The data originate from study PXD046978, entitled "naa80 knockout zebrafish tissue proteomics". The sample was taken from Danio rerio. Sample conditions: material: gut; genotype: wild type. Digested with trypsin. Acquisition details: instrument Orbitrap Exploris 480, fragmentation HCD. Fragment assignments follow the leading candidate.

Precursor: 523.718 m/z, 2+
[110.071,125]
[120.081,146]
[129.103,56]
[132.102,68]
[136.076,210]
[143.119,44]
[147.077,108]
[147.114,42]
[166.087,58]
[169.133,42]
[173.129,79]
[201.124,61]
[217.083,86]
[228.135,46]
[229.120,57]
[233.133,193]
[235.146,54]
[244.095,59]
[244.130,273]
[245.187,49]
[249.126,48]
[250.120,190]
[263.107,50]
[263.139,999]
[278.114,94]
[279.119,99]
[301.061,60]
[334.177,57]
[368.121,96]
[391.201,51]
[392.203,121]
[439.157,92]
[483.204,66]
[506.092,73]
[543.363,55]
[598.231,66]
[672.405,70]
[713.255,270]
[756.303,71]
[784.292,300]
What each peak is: 166.087 (y_1) | 263.139 (y_2) | 334.177 (y_3) | 483.204 (b_4) | 598.231 (b_5) | 713.255 (b_6) | 784.292 (b_7) | 756.303 (a_7) | 368.121 (HDD internal) | 439.157 (HDDA internal) | 110.071 (immonium H) | 120.081 (immonium F)
Shortlist: {"DMVHDDAPF": "high"}
Mods: none
Formula: C45H63N11O16S
Stretches of unproven order: D1-H4